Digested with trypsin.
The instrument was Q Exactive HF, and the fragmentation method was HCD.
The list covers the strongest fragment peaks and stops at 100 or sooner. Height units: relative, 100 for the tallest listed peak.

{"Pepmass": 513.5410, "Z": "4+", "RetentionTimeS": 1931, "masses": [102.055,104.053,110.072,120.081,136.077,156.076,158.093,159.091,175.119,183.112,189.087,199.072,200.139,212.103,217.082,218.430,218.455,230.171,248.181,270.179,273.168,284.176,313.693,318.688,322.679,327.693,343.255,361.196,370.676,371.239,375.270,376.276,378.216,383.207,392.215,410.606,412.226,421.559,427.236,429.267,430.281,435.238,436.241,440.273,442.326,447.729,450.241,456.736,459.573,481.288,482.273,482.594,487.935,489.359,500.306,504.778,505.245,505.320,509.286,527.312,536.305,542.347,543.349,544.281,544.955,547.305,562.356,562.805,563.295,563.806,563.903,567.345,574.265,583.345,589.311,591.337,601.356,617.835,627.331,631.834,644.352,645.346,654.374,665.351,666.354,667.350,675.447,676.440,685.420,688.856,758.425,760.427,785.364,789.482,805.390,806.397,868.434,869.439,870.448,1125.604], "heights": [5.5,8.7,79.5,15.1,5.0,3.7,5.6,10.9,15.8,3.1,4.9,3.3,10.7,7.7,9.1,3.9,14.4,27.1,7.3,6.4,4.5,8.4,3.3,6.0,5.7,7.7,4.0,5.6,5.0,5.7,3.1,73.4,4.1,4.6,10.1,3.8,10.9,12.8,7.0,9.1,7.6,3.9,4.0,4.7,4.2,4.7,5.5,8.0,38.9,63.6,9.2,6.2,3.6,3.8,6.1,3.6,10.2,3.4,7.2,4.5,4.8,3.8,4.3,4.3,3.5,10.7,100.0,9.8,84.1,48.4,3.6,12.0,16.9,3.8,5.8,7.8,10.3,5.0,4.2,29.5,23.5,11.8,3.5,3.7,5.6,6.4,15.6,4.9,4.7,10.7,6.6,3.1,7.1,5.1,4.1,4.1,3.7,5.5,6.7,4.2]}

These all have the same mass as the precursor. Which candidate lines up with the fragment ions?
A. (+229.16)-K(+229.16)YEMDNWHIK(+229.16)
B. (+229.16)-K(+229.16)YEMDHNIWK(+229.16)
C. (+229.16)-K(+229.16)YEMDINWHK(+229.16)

Best fit: B

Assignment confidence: 98%
Labelled peaks: 376.28 -> y1, 562.36 -> y2, 789.48 -> y4, 440.27 -> b3++, 1125.60 -> b5, 631.83 -> b6++, 421.56 -> b6+++, 688.86 -> b7++, 459.57 -> b7+++, 273.17 -> y2-NH3++, 509.29 -> precursor-NH3++++, 102.06 -> immonium E, 104.05 -> immonium M, 110.07 -> immonium H, 136.08 -> immonium Y, 159.09 -> immonium W, 230.17 -> tag ion